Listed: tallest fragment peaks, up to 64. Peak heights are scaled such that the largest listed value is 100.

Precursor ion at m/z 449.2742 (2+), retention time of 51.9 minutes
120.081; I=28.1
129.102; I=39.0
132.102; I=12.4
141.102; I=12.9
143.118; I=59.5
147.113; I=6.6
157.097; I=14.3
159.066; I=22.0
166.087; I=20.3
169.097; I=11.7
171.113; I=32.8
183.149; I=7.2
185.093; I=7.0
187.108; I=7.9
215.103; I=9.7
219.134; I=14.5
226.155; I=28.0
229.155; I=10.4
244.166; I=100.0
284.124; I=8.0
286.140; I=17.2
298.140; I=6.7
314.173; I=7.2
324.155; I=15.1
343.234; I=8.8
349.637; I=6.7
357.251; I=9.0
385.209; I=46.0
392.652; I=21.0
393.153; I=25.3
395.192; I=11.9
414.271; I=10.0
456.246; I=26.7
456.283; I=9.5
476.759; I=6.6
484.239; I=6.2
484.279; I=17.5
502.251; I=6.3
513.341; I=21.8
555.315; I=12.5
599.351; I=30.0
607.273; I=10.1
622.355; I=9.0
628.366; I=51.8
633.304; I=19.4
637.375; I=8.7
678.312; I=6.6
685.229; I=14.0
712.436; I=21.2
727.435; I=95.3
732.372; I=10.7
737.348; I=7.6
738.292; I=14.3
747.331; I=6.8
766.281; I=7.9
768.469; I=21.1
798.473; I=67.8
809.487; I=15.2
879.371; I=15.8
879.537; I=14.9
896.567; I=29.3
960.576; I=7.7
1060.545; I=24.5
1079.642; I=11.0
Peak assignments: y1-H2O (129.102), a2 (143.118), y1 (147.113), b2 (171.113), internal VD-CO (187.108), internal VD (215.103), y2-H2O (226.155), y2 (244.166), internal AVD (286.140), internal VDV (314.173), y3 (343.234), b4 (385.209), y4 (414.271), a5 (456.283), b5 (484.279), y5 (513.341), b6 (555.315), y6 (628.366), y7 (727.435), y8 (798.473)
Top candidate: VAVDVAVPK
Estimated confidence: 0.99
Mods: none | Backbone bonds with an ion: 8 of 8 | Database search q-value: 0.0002 | Protein match: Hydroxyacylglutathione hydrolase-like protein (HAGHL, Q6PII5) | Measured neutral mass: 896.534 Da | Residues the ladder does not order: none

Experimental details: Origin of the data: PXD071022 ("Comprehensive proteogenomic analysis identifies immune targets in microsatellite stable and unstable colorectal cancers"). The sample material stems from Homo sapiens. Sample details: material: primary tumor tissue (colon); clinical group: colorectal adenocarcinoma; extract: HLA class I peptides (W6/32 immunoprecipitation). Peptides analyzed as is, no protease digest. Mass spectrometer used: Orbitrap Ascend.